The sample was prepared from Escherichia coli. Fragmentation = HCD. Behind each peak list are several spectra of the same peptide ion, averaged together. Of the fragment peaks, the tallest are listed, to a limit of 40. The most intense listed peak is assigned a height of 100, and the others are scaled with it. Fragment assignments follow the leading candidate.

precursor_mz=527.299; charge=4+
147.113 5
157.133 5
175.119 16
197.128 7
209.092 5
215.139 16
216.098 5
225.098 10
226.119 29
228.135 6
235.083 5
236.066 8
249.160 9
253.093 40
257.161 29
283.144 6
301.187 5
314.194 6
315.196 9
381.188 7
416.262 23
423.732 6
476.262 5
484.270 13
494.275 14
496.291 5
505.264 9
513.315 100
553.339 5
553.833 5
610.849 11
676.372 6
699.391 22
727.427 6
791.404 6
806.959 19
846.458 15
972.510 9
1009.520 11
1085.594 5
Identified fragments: y1 at 175.119, a2 at 225.098, int. PGA at 226.119, b2-18 at 235.083, b2 at 253.093, y5^2 at 257.161, b3 at 381.188, y4 at 416.262, b4-18 at 476.262, b4 at 494.275, y5-17 at 496.291, y5 at 513.315, b9^2 at 553.833, b10^2 at 610.849, b11^2 at 676.372, int. PIRVFN at 727.427, y14^2 at 806.959
Proposed peptide: DHKLPIRVFNMNKPGALR (99%)
Modified residues: none
Molecular formula: C94H156N30O23S
Calculated mass: 2105.1680 Da
Share of listed intensity explained: 63%
Cleavages seen: 9 of 17
Source protein: Uridylate kinase (pyrH, P0A7E9)
Position in protein: 210-227